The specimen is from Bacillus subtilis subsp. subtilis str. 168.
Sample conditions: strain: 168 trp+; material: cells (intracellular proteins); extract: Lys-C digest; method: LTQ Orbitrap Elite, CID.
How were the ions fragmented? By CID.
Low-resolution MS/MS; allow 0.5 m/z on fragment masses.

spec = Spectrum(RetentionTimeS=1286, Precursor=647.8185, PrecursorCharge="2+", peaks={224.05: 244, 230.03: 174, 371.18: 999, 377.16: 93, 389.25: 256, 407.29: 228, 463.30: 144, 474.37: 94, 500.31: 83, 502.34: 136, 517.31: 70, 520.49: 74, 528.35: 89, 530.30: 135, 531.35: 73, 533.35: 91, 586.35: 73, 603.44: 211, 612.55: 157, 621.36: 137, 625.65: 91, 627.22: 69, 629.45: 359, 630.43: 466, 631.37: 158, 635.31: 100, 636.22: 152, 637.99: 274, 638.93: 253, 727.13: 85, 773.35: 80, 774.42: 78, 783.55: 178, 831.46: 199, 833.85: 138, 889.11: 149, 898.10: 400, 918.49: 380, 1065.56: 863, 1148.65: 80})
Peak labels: [(831.46, "y8"), (918.49, "y9"), (1065.56, "y10"), (533.35, "y10^2"), (230.03, "b2"), (377.16, "b3"), (1148.65, "b11"), (407.29, "y8-H2O^2"), (621.36, "a6")]
Best match: TQFSGQDEAALK
P(correct): 0.99
Modifications: none; Molecular formula: C55H87N15O21; Matched intensity: 28%; Backbone bonds with an ion: 4 of 11; Protein match: Trigger factor (tig, P80698); Taxon: Bacillus subtilis; Observed mass: 1293.622 Da; Peptide ends: one end was not made by the enzyme; Order not shown by the fragments: T1-Q2, G5-L11